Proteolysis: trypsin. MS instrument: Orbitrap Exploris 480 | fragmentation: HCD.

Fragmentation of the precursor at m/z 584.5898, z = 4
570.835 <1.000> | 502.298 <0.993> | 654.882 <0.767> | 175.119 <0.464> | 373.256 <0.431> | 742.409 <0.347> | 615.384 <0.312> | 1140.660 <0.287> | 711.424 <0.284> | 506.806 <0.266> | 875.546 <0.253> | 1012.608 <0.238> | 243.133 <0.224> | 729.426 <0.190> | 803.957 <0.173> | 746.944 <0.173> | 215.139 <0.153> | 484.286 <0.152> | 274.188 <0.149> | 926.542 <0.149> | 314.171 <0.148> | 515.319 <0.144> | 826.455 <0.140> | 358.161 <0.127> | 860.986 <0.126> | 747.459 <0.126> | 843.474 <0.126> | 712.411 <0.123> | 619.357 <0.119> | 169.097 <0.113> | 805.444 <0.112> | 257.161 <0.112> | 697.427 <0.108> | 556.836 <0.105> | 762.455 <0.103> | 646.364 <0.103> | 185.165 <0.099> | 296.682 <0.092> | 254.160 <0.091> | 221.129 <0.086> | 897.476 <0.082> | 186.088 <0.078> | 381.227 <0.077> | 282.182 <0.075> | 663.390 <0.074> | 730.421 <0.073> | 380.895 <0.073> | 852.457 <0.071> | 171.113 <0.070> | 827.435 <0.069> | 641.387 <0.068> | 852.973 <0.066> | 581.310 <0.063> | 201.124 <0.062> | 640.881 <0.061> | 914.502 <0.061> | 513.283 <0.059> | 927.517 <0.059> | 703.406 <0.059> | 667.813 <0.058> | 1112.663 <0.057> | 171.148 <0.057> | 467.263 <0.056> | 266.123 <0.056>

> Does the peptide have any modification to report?
No modifications to list.

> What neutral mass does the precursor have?
The neutral mass is 2334.330 Da, from (m/z − 1.00728) × 4.

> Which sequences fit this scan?
  PRPIQAVIHQPALANNLEVVR	almost certain, 99%

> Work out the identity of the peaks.
169.097 = int PA | 171.113 = int AV | 175.119 = y1 | 186.088 = int AN | 215.139 = int LE-CO | 243.133 = int LE | 254.160 = b2 | 257.161 = y2-NH3 | 266.123 = int HQ | 274.188 = y2 | 282.182 = int PAL | 296.682 = b5++ | 373.256 = y3 | 380.895 = b10+++ | 381.227 = b10+++ M+1 | 467.263 = int PALAN | 484.286 = y4-H2O | 502.298 = y4 | 506.806 = b9++ | 570.835 = b10++ | 615.384 = y5 | 619.357 = b11++ | 646.364 = b6-NH3 | 654.882 = b12++ | 663.390 = b6 | 711.424 = b13++ | 712.411 = y6-NH3 | 729.426 = y6 | 746.944 = b14++ | 762.455 = b7 | 803.957 = b15++ | 826.455 = y7-NH3 | 843.474 = y7 | 852.457 = b16-NH3++ | 860.986 = b16++ | 875.546 = b8 | 897.476 = y8-NH3 | 914.502 = y8 | 927.517 = y17-H2O++ | 1012.608 = b9 | 1112.663 = a10 | 1140.660 = b10

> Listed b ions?
b2, b5, b6, b7, b8, b9, b10, b11, b12, b13, b14, b15 and b16.